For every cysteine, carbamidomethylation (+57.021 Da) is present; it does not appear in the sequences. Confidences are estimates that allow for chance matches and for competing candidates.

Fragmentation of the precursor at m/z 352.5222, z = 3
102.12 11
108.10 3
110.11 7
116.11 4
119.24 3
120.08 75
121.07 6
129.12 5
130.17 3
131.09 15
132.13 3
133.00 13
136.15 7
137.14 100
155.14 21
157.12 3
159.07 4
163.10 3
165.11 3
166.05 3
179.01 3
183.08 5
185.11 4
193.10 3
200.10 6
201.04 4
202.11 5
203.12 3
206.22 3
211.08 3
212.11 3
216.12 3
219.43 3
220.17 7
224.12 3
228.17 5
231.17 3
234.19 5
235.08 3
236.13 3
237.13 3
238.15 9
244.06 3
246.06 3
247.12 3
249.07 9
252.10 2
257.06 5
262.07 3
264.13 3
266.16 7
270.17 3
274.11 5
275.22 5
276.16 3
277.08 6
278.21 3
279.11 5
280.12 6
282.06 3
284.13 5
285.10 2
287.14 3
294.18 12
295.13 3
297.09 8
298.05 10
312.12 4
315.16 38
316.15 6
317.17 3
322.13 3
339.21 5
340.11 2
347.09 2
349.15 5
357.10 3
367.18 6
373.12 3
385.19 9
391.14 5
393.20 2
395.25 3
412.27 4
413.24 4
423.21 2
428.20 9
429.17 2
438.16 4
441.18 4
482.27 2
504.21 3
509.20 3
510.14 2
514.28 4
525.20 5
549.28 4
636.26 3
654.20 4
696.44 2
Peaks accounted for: 120.08 F immonium | 137.14 y1-H2O | 155.14 y1 | 238.15 b2 | 249.07 b4-NH3++ or b4-H2O++ | 297.09 y2-H2O | 298.05 y2-NH3 | 315.16 y2 | 385.19 b3 | 428.20 y3 | 429.17 y3 isotope | 514.28 b4
Best match: TK[+8.0142]FENLCK[+8.0142]
Reliability: secure, 98%
Theoretical neutral mass: 1054.5452 Da; Precursor mass error: -0.4 ppm; Intensity explained: 45%; Cleavages seen: 6 of 7; Precursor neutral mass: 1054.545 Da

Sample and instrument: The sample derives from Homo sapiens. Which instrument? Orbitrap Fusion. Fragments were measured at unit resolution, so match them within 0.5 m/z.